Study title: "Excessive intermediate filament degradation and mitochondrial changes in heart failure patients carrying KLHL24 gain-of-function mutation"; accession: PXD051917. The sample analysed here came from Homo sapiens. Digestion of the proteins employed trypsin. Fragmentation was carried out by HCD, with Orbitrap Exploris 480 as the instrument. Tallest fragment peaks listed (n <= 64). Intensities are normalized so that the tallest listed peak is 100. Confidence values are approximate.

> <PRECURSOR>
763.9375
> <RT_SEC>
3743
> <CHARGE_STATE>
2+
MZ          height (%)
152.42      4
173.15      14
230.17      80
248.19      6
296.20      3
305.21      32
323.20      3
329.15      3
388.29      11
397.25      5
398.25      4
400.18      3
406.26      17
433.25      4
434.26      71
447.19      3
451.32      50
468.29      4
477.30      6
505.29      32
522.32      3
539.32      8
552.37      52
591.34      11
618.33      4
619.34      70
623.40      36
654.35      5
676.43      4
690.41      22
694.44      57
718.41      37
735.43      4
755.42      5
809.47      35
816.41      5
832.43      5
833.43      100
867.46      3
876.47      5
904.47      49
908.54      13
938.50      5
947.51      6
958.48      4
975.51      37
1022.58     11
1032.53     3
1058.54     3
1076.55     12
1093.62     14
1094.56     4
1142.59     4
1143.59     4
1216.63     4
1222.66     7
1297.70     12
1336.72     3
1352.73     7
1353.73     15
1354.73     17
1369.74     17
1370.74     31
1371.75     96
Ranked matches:
1. [TMTpro]-EANVDAATK[TMTpro]	confident, 99%
Chemical formula: C53[13C]14H113N13[15N]4O22
Monoisotopic mass: 1525.8597 Da
Matched intensity: 67%
Backbone bonds with an ion: 8 of 8
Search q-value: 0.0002
Source protein: Ankyrin-3 (ANK3, Q12955)
Location: 97-105
Protein's organism: Homo sapiens
Neutral mass: 1525.860 Da
Residues whose order the peaks leave open: none
Peaks accounted for: b5 (833.43) | b1 (434.26) | b3 (619.34) | y4 (694.44) | y2 (552.37) | y1 (451.32) | b6 (904.47) | b7 (975.51) | b4 (718.41) | y3 (623.40) | y5 (809.47) | cleaved tag (305.21) | b2 (505.29) | a4 (690.41) | a1 (406.26) | y8 (1093.62) | y6 (908.54) | b8 (1076.55) | a3 (591.34) | y7 (1022.58) | a2 (477.30) | a7 (947.51) | a6 (876.47) | parent-NH3^2 (755.42) | b5-NH3 (816.41) | y4-H2O (676.43) | b7-NH3 (958.48) | b8-H2O (1058.54) | ANVD internal (400.18) | NVD internal (329.15)